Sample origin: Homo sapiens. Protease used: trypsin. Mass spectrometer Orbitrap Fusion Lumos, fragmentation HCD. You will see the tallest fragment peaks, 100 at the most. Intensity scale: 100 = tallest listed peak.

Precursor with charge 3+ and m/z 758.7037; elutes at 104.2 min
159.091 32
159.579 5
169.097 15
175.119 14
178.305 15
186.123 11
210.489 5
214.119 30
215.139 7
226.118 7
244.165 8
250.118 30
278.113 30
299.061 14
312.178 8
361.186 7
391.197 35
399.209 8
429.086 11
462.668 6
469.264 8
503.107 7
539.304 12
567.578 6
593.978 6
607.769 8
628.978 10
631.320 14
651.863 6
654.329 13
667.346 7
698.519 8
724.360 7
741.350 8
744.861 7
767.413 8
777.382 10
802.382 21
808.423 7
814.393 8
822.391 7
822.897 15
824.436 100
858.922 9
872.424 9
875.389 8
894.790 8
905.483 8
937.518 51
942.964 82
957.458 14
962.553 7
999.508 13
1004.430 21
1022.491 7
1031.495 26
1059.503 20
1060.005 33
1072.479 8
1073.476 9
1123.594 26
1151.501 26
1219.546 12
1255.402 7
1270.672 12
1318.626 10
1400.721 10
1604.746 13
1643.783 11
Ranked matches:
1) (+57.02)-VGFGNVEDEFWLGLDNIHR - 90%
Calculated mass: 2273.0865 Da
Mass error: +1.2 ppm
Cleavages seen: 14 of 18
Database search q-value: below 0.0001
Observed mass: 2273.089 Da
Order not shown by the fragments: G4-V6, E7-D8, N16-I17
Explained peaks: 159.091 (W immonium), 175.119 (y1), 186.123 (a2), 214.119 (b2), 312.178 (y2), 361.186 (b3), 469.264 (y8++), 539.304 (y4), 631.320 (b6), 654.329 (y5), 767.413 (y6), 822.391 (y13++), 824.436 (y7), 875.389 (b8), 937.518 (y8), 957.458 (y16++), 1004.430 (b9), 1022.491 (y17-NH3++), 1059.503 (y18++), 1060.005 (y18++ isotope), 1123.594 (y9), 1151.501 (b10), 1270.672 (y10), 1643.783 (y13)